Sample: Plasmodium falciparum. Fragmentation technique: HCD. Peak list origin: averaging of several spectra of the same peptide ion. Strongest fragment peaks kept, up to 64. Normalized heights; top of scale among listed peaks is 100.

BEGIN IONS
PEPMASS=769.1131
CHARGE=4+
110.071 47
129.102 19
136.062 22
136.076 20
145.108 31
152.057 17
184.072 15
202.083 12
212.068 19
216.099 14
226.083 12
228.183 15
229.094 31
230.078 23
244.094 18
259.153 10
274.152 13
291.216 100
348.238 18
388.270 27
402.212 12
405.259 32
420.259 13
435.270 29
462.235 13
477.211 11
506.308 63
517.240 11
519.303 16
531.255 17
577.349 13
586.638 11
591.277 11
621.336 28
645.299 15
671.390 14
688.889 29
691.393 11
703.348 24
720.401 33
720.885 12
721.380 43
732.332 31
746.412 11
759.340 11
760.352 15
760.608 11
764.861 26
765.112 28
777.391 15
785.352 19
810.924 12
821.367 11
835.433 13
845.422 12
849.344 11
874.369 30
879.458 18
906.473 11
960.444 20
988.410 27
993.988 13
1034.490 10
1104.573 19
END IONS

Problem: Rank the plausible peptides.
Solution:
  (itraq4)-EQENNDNVNDHEDK(itraq4)PTADVDTNK(itraq4): firm, 99%

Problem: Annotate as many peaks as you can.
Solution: 291.216: y_1, 405.259: y_2, 506.308: y_3, 621.336: y_4, 720.401: y_5, 835.433: y_6, 906.473: y_7, 1104.573: y_9, 688.889: y_10++, 810.924: y_12++, 879.458: y_13++, 586.638: y_13+++, 993.988: y_15++, 274.152: b_1, 402.212: b_2, 531.255: b_3, 645.299: b_4, 759.340: b_5, 874.369: b_6, 988.410: b_7, 849.344: b_13++, 785.352: b_18+++, 764.861: prec-NH3++++, 202.083: internal-ND-CO, 216.099: internal-TN, 226.083: internal-EN-H2O, 229.094: internal-NN, 230.078: internal-ND, 244.094: internal-EN, 110.071: immonium H, 145.108: cleaved tag, 765.112: prec-NH3++++ M+1

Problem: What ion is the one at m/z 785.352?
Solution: The peak at m/z 785.352 belongs to b_18+++, i.e. the first 18 residues (EQENNDNVNDHEDKPTAD), charge 3+.

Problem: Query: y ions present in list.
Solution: y1, y2, y3, y4, y5, y6, y7, y9, y10, y12, y13 and y15.